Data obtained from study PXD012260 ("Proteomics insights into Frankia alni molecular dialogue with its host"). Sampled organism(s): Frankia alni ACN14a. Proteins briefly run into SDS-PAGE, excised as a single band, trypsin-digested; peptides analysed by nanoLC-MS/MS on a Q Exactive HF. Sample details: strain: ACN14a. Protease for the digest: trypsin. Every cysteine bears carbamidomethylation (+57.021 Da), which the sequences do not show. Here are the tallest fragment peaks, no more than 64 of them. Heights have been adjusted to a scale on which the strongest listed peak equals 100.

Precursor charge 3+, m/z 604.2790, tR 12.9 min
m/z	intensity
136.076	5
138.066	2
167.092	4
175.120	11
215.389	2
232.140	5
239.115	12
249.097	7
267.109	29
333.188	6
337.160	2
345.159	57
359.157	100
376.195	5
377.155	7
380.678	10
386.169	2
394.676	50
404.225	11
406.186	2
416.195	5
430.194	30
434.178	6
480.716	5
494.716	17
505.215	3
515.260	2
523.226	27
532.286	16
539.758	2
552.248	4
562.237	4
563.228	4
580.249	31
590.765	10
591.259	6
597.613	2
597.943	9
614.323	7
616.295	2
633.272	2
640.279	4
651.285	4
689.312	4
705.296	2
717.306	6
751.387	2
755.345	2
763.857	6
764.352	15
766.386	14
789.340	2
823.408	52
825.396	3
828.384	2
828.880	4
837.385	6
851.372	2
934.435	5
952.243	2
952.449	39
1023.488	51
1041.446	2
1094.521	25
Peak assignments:
ion	m/z
imm. Y	136.08
y1+	175.12
y2+	232.14
a2+	239.12
b2-H2O+	249.10
b2+	267.11
y3+	333.19
int AGHA	337.16
b7++	359.16
b3-H2O+	377.16
int EQGA	386.17
b8++	394.68
y4+	404.23
b9++	430.19
b4-H2O+	434.18
b10++	494.72
b5-H2O+	505.22
y5-NH3+	515.26
b5+	523.23
y5+	532.29
b6-H2O+	562.24
b6+	580.25
y12++	616.30
b13++	640.28
a7+	689.31
b7+	717.31
y16-H2O++	763.86
y16-NH3++	764.35
y7+	766.39
y8+	823.41
y17-H2O++	828.38
y17-NH3++	828.88
y17++	837.39
y9-H2O+	934.44
y9+	952.45
y10+	1023.49
y11+	1094.52
Leading candidate: HEQGAGHAAEGYAQATGR
Confidence: very strong, 99%
Runners-up: none
Elemental formula: C74H111N27O27 | Error: +0.5 ppm | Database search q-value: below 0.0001 | From protein: Acetolactate synthase (ilvI, Q0RDI6) | Location: 51-68 | Taxon: Frankia alni | Measured neutral mass: 1809.815 Da | Residues whose order the peaks leave open: Q3-A5, Y12-A13